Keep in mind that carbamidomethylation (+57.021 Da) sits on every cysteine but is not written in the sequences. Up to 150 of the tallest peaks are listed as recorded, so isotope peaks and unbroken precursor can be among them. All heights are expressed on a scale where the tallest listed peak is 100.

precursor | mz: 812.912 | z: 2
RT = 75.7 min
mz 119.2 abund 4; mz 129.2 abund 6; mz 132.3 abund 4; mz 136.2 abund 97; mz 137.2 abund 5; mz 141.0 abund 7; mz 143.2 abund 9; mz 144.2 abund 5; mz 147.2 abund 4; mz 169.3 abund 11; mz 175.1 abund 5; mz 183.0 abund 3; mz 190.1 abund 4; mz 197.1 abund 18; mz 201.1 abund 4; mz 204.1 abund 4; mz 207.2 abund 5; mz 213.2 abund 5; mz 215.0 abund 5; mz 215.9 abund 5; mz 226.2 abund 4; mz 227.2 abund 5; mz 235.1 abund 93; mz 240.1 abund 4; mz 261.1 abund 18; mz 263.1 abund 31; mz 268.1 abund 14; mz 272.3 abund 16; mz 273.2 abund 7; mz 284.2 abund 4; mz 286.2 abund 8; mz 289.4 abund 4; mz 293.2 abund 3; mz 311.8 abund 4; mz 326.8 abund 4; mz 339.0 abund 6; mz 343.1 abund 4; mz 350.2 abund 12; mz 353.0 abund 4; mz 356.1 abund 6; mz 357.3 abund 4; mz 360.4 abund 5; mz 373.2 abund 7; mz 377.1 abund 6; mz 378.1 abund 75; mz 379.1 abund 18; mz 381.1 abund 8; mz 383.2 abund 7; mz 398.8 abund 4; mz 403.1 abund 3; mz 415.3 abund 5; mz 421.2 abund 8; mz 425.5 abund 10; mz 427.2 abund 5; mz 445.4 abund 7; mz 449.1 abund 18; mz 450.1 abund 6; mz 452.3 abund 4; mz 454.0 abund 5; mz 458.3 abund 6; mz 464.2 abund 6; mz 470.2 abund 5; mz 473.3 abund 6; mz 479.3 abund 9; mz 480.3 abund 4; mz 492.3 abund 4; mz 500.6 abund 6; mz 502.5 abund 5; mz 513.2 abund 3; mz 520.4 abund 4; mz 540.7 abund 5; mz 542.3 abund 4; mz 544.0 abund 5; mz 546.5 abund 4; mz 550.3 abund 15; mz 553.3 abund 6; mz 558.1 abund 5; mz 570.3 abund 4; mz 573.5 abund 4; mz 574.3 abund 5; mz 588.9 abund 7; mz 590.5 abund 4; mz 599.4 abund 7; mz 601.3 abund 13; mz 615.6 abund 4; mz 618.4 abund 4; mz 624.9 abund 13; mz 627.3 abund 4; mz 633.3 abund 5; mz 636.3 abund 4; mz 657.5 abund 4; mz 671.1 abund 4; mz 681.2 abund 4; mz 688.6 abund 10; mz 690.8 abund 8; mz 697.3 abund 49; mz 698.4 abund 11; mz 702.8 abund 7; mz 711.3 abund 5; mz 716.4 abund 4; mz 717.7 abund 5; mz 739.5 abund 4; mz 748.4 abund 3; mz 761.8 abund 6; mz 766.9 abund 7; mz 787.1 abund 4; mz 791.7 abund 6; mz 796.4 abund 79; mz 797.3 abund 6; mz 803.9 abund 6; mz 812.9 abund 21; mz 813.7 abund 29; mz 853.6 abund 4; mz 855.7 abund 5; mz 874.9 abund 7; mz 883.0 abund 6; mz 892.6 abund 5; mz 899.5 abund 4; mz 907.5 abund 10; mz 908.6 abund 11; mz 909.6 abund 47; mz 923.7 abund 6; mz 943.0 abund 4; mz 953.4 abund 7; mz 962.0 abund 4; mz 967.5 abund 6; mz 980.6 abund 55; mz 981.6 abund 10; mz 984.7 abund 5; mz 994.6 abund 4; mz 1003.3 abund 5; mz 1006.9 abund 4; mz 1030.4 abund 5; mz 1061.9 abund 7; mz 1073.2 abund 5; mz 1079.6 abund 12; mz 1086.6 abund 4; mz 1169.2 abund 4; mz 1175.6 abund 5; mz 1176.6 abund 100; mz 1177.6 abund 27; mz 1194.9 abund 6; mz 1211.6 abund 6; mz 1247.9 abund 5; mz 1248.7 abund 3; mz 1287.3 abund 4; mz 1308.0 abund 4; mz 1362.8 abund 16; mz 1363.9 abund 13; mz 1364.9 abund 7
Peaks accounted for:
- y1 +R, 175.1
- y4 +CNT, 550.3
- y5 +F, 697.3
- y6 +V, 796.4
- y7 +I, 909.6
- y8 +A, 980.6
- y9 +V, 1079.6
- y10 +P, 1176.6
- y12 +DA, 1362.8
- b2 +YV, 263.1
- b3 +D, 378.1
- b4 +A, 449.1
- b7 +PVA, 716.4
- y3-NH3, 373.2
- b6-H2O, 627.3
- a2, 235.1
- a3, 350.2
- a4, 421.2
- b3 13C, 379.1
- b4 13C, 450.1
- y6 13C, 797.3
- y8 13C, 981.6
- y10 13C, 1177.6
- y12 13C, 1363.9
Putative IDs:
* YVDAPVAIVFCNTR [0.99]
Theoretical neutral mass: 1623.8079 Da | Cleavages seen: 10 of 13 | Neutral mass: 1623.809 Da | Order not shown by the fragments: Y1-V2, C11-T13

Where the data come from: Species: Methylorubrum extorquens PA1. Conditions of this sample: strain: PA1; material: bacterial cells. The enzyme used for digestion was trypsin. Instrument: Orbitrap Fusion (fragmentation by HCD). Fragment m/z values are accurate only to about 0.5.